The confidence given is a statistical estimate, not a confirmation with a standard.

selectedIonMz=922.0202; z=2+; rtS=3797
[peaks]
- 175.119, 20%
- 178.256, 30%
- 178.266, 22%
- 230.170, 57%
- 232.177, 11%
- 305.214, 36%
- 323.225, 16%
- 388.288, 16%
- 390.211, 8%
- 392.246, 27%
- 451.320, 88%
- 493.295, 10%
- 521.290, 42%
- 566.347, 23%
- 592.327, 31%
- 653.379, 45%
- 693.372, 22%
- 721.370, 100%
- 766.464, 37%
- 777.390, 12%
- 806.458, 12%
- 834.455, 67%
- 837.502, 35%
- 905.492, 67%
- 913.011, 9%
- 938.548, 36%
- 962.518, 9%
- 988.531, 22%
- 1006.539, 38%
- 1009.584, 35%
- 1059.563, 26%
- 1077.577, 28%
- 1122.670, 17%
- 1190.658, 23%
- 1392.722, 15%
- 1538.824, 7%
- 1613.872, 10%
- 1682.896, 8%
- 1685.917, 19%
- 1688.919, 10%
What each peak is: 451.320 y1 | 566.347 y2 | 653.379 y3 | 766.464 y4 | 837.502 y5 | 938.548 y6 | 1009.584 y7 | 1122.670 y8 | 392.246 b1 | 521.290 b2 | 592.327 b3 | 721.370 b4 | 834.455 b5 | 905.492 b6 | 1006.539 b7 | 1077.577 b8 | 1190.658 b9 | 1392.722 b11 | 988.531 b7-H2O | 1059.563 b8-H2O | 493.295 a2 | 693.372 a4 | 806.458 a5 | 913.011 precursor-H2O++ | 305.214 tag ion
Sequence: (tmtpro)-SEAELATALSDK(tmtpro), almost certain
PTMs: a TMTpro tag on the N-terminus and a TMTpro tag on K12 | Molecular formula: C67[13C]14H137N15[15N]4O28 | Calculated mass: 1842.0232 Da | Precursor error: +1.5 ppm | Share of listed intensity explained: 78% | Observed mass: 1842.026 Da | Order taken from the database: none

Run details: The sample material stems from Mus musculus. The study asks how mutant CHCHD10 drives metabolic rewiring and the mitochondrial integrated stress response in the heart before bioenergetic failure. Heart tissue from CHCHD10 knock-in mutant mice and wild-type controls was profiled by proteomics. Experimental condition: material: heart. The proteins were cleaved with trypsin. Fragmentation: HCD; instrument: Orbitrap Fusion Lumos.